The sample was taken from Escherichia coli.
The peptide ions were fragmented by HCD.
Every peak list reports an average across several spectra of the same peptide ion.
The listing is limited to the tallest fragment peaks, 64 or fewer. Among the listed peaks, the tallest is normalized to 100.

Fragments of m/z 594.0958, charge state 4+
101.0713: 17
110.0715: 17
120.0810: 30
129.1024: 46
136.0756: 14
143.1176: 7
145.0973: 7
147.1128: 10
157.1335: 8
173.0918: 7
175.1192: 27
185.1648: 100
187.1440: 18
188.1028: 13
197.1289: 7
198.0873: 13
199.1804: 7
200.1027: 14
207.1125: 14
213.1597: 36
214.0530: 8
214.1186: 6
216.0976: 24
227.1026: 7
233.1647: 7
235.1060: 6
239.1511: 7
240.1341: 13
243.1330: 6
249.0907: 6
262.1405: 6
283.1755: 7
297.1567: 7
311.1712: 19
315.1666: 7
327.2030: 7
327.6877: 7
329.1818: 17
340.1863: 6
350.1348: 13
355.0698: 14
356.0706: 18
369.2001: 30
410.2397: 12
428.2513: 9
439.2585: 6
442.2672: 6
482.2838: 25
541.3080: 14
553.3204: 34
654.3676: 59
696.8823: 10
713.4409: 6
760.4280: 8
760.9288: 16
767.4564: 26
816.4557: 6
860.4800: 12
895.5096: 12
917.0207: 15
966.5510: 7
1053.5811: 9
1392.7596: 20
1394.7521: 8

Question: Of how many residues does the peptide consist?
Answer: A total of 22 residues.

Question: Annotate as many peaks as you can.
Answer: 175.1192 -> y1 +R, 369.2001 -> y3 +GH, 482.2838 -> y4 +I, 553.3204 -> y5 +A, 654.3676 -> y6 +T, 327.6877 -> y6++, 767.4564 -> y7 +L, 895.5096 -> y8 +Q, 966.5510 -> y9 +A, 1053.5811 -> y10 +S, 1392.7596 -> y13 +PEL, 696.8823 -> y13++, 760.9288 -> y14++ +K, 917.0207 -> y17++ +LAQ, 213.1597 -> b2 +IV, 327.2030 -> b3 +N, 428.2513 -> b4 +T, 439.2585 -> y8-H2O++, 410.2397 -> b4-H2O, 185.1648 -> a2, 145.0973 -> TA-CO internal, 173.0918 -> TA internal, 188.1028 -> NT-CO internal, 198.0873 -> NT-H2O internal, 200.1027 -> AQ internal, 214.1186 -> VN internal, 216.0976 -> NT internal, 227.1026 -> PE internal, 243.1330 -> EL internal, 297.1567 -> VNT-H2O internal, 311.1712 -> NTI-H2O internal, 315.1666 -> VNT internal, 329.1818 -> NTI internal, 340.1863 -> PEL internal, 442.2672 -> NTIL internal, 101.0713 -> Q immonium, 110.0715 -> H immonium

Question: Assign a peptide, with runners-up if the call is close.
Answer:
- IVNTILAQKPELSAQLTAIGHR (very high, 99%)

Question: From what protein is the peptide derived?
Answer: Acetate kinase (ackA, P0A6A3), residues 70 to 91.

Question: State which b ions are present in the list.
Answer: b2, b3 and b4.

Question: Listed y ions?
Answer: y1, y3, y4, y5, y6, y7, y8, y9, y10, y13, y14 and y17.